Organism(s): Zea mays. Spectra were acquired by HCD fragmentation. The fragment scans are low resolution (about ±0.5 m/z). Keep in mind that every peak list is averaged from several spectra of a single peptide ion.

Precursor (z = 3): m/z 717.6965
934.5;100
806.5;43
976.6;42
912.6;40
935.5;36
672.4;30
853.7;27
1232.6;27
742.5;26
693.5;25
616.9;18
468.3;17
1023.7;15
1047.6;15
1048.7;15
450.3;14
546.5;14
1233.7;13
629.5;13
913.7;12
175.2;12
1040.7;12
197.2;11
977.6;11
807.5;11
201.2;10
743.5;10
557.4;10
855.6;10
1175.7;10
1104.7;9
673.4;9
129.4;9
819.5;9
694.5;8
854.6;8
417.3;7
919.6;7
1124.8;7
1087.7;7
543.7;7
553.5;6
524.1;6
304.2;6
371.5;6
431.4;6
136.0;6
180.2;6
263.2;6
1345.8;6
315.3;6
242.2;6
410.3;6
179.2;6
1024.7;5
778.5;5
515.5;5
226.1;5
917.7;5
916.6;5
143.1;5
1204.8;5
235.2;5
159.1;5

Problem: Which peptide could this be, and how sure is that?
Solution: RLGTEDFDLQGIIM(+15.99)EIER
Assignment confidence: 0.99

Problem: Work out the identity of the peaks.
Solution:
m/z 934.5: b8
m/z 806.5: y6
m/z 976.6: y8
m/z 912.6: y15 2+
m/z 935.5: b8 isotope
m/z 672.4: b6
m/z 853.7: y14-H2O 2+
m/z 1232.6: b11
m/z 693.5: y5
m/z 616.9: b11 2+
m/z 1047.6: b9
m/z 546.5: y4
m/z 1233.7: b11 isotope
m/z 175.2: y1
m/z 977.6: y8 isotope
m/z 807.5: y6 isotope
m/z 557.4: b5
m/z 1175.7: b10
m/z 1104.7: y9
m/z 819.5: b7
m/z 694.5: y5 isotope
m/z 417.3: y3
m/z 919.6: y7
m/z 1087.7: y9-NH3
m/z 304.2: y2
m/z 1345.8: b12
m/z 242.2: a2
m/z 515.5: b9-H2O 2+

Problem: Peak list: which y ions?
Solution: y1, y2, y3, y4, y5, y6, y7, y8, y9 and y15.

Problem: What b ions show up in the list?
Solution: b5, b6, b7, b8, b9, b10, b11 and b12.